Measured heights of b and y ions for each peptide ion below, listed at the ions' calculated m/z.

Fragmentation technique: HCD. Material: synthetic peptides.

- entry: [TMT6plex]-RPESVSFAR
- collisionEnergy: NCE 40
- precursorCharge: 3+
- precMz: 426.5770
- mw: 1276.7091
Product m/z,int,label
175.119,1.000,y1
480.257,0.460,y4
443.253,0.260,b6(2+)
892.452,0.160,y8
246.156,0.150,y2
393.224,0.150,y3
666.357,0.140,y6
350.203,0.110,b4(2+)
579.325,0.110,y5
306.687,0.100,b3(2+)
885.499,0.070,b6
193.639,0.060,b1(2+)
399.737,0.060,b5(2+)
795.400,0.060,y7
386.271,0.040,b1
516.787,0.040,b7(2+)
612.367,0.040,b3
446.730,0.030,y8(2+)
483.324,0.030,b2
699.399,0.030,b4
798.467,0.030,b5

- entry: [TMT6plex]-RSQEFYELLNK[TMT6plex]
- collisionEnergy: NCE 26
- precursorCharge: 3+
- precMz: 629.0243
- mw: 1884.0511
Product m/z,int,label
641.835,1.000,b8(2+)
585.293,0.930,b7(2+)
490.319,0.870,y2
698.377,0.640,b9(2+)
603.403,0.590,y3
716.487,0.270,y4
520.772,0.200,b6(2+)
376.276,0.190,y1
755.399,0.170,b10(2+)
365.706,0.130,b4(2+)
845.529,0.130,y5
439.240,0.110,b5(2+)
1169.579,0.110,b7
1282.663,0.080,b8
302.205,0.060,y3(2+)
877.473,0.040,b5
1008.593,0.040,y6
1040.536,0.040,b6
358.747,0.030,y4(2+)
1155.661,0.030,y7
237.155,0.020,b2(2+)
730.405,0.020,b4
245.663,0.010,y2(2+)
423.268,0.010,y5(2+)
601.362,0.010,b3

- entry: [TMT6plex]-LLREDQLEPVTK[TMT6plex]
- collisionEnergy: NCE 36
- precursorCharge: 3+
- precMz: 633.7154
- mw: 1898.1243
Product m/z,int,label
428.758,1.000,b5(2+)
613.851,0.930,b8(2+)
673.445,0.870,y4
477.323,0.470,y2
492.787,0.260,b6(2+)
549.329,0.190,b7(2+)
1226.694,0.180,b8
662.377,0.160,b9(2+)
376.276,0.150,y1
576.392,0.150,y3
337.226,0.130,y4(2+)
802.487,0.100,y5
1043.630,0.100,y7
711.911,0.090,b10(2+)
856.509,0.090,b5
778.946,0.050,y11(2+)
343.254,0.040,b1
456.338,0.040,b2
915.571,0.040,y6
984.568,0.040,b6
1097.652,0.040,b7
306.723,0.030,b3(2+)
371.245,0.030,b4(2+)
762.435,0.030,b11(2+)
1422.815,0.020,b10

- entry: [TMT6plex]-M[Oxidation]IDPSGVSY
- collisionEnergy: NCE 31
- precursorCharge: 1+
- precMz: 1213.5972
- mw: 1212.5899
Product m/z,int,label
605.317,1.000,b3
377.206,0.300,b1
609.288,0.200,y6
490.290,0.140,b2
945.491,0.140,b7
846.423,0.130,b6
789.401,0.070,b5
1032.523,0.050,b8
269.113,0.040,y2
702.369,0.030,b4
724.315,0.030,y7